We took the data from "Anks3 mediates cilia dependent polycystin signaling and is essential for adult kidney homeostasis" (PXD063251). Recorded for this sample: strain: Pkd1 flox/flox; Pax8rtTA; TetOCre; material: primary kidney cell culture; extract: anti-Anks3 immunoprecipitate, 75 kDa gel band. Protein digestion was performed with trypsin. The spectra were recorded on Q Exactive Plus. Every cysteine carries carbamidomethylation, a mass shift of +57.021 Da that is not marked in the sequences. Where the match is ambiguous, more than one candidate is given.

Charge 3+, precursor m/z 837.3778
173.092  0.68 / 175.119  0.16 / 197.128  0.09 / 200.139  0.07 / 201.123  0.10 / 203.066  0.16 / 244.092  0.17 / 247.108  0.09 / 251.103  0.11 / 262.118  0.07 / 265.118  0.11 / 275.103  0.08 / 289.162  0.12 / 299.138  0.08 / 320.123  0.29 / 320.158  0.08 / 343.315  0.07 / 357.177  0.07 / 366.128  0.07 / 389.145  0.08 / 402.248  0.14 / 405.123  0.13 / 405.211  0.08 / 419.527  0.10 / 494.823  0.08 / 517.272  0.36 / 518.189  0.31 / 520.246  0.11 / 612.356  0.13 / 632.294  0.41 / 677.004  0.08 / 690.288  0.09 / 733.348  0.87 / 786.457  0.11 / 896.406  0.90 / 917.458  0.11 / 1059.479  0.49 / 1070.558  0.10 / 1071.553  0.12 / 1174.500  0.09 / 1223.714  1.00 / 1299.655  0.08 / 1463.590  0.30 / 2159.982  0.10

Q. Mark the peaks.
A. TA internal 173.092, y1 175.119, IS internal 201.123, SD internal 203.066, NE internal 244.092, a2 265.118, b2-H2O 275.103, y2 289.162, NEL internal 357.177, SDY internal 366.128, b3-H2O 389.145, y3 402.248, SDSD internal 405.123, y4 517.272, b4-H2O 518.189, y5 632.294, y6 733.348, y7 896.406, y8 1059.479, y9 1174.500, y12 1463.590

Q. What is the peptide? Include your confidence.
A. EYNELLTAISDSDYYTDDINR - 99%

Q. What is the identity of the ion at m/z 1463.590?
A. The annotation at m/z 1463.590 is y12, which stands for the last 12 residues (SDSDYYTDDINR), charge 1+.